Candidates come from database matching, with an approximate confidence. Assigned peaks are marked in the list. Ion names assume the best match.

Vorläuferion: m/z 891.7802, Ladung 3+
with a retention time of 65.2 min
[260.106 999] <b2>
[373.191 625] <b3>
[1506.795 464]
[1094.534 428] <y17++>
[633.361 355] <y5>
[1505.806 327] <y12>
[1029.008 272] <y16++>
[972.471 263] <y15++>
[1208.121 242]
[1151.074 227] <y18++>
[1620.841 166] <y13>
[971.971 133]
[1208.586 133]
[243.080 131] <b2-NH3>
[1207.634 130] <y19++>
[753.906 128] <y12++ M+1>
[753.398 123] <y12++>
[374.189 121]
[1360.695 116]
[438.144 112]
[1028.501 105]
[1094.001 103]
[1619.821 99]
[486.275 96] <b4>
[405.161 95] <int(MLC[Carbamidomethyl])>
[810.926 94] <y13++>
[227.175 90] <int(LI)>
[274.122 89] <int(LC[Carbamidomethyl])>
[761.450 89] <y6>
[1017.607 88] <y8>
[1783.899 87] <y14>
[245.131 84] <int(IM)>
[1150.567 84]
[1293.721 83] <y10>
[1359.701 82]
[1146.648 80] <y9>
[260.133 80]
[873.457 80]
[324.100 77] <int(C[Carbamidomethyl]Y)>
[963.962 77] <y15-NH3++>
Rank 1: MQLIMLC[Carbamidomethyl]YN[Deamidated]PDFEKQKPEFLK (0.85)
PTMs: carbamidomethylation on C7 and deamidation on N9 | Molecular formula: C122H189N27O34S3 | Mass error: +5.1 ppm | Cleavages seen: 13 of 20 | Measured neutral mass: 2672.319 Da

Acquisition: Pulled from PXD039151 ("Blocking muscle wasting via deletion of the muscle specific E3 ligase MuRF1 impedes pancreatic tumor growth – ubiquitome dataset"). Species: Mus musculus. Conditions of this sample: material: tibialis anterior muscle (pooled); extract: diGly (K-ε-GG) ubiquitin remnant peptide enrichment. Digestion enzyme: trypsin. Instrument used: Orbitrap Fusion Lumos. Fragmentation used: HCD.